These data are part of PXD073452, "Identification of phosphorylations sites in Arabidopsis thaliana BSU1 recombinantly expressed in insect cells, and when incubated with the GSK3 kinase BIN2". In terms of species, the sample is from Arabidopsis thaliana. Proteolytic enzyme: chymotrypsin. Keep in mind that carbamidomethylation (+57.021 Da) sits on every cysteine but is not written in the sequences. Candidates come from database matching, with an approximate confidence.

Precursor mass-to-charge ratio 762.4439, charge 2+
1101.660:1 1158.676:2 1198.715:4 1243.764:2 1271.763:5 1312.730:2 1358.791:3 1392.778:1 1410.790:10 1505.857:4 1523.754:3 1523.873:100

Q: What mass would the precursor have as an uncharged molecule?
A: That works out to 1522.873 Da: (m/z − 1.00728) × 2.

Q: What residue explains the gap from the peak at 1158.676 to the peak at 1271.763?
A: gap=113.087; residue=leucine or isoleucine (L/I); residue mass=113.084

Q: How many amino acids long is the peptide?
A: Its length is 13 residues.

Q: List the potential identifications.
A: IPDHIKRQLGLSF
ID confidence: near certain
Other candidates: none close

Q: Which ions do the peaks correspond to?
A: 1101.660 [b9+], 1158.676 [b10+], 1198.715 [y10+], 1243.764 [a11+], 1271.763 [b11+], 1358.791 [b12+], 1392.778 [y12-H2O+], 1410.790 [y12+], 1523.873 [precursor+]

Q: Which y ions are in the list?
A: y10 and y12.

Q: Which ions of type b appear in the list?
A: b9, b10, b11 and b12.

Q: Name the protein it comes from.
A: Shaggy-related protein kinase eta (ASK7, Q39011), residues 362 to 374 (not unique: other genes encoding it, 2).